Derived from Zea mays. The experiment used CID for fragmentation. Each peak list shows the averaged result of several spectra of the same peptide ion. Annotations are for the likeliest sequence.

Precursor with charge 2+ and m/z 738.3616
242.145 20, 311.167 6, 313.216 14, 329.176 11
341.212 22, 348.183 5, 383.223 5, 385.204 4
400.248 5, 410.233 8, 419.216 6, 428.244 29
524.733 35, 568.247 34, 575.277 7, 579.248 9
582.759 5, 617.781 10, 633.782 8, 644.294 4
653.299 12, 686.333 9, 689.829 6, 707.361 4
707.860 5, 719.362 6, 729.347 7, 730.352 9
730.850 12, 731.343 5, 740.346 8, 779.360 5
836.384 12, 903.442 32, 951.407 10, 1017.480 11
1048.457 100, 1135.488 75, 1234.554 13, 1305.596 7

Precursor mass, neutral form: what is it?
Computed: 1474.709 Da. Method: (m/z − 1.00728) × 2.

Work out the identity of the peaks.
348.183 [y(4)], 419.216 [y(5) +A], 579.248 [y(6) +C[+57.0215]], 779.360 [y(8) +SL], 836.384 [y(9) +G], 951.407 [y(10) +D], 1048.457 [y(11) +P], 524.733 [y(11)²⁺], 1135.488 [y(12) +S], 568.247 [y(12)²⁺], 1234.554 [y(13) +V], 617.781 [y(13)²⁺], 1305.596 [y(14) +A], 653.299 [y(14)²⁺], 242.145 [b(3) +AVA], 341.212 [b(4) +V], 428.244 [b(5) +S], 644.294 [y(14)-H2O²⁺], 410.233 [b(5)-H2O], 313.216 [a(4)], 400.248 [a(5)], 729.347 [parent-H2O²⁺]

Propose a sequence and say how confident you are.
AVAVSPDGSLC[+57.0215]ASGGK - 99%

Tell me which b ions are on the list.
b3, b4 and b5.

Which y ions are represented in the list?
y4, y5, y6, y8, y9, y10, y11, y12, y13 and y14.

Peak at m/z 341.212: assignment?
You are looking at b(4) at m/z 341.212, which corresponds to the first 4 residues (AVAV), charge 1+.

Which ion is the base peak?
The ion at m/z 1048.457 is y(11), corresponding to the last 11 residues (PDGSLCASGGK), charge 1+.